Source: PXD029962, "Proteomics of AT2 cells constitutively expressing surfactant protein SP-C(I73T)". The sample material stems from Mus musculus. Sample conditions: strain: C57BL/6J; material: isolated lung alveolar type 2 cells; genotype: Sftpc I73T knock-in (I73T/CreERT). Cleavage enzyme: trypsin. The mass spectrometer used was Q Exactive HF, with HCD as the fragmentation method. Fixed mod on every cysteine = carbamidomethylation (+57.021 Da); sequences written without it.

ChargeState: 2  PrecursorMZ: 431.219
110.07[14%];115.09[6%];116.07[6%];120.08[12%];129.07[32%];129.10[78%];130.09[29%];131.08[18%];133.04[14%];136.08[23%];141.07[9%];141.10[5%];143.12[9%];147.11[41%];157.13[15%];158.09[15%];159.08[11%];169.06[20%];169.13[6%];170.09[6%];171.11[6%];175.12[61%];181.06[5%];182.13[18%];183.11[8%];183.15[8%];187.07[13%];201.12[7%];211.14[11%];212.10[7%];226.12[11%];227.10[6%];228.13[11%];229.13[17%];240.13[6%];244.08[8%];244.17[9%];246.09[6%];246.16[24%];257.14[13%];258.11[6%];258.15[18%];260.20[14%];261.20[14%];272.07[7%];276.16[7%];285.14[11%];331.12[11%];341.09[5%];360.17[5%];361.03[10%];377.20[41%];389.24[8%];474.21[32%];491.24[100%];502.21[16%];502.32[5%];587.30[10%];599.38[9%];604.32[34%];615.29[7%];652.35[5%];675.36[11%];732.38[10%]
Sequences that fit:
* EGALNMAR: 99%
Formula: C34H60N12O12S; Theoretical neutral mass: 860.4174 Da; Intensity explained: 45%; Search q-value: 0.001; Source protein: MYG1 exonuclease (Myg1, Q9JK81); Neutral mass: 860.423 Da
Explained peaks: 175.12 is y1 | 246.16 is y2 | 377.20 is y3 | 491.24 is y4 | 604.32 is y5 | 675.36 is y6 | 732.38 is y7 | 187.07 is b2 | 258.11 is b3 | 158.09 is y1-17 | 229.13 is y2-17 | 360.17 is y3-17 | 474.21 is y4-17 | 587.30 is y5-17 | 169.06 is b2-18 | 159.08 is a2 | 129.07 is internal GA | 228.13 is internal LN | 246.09 is internal NM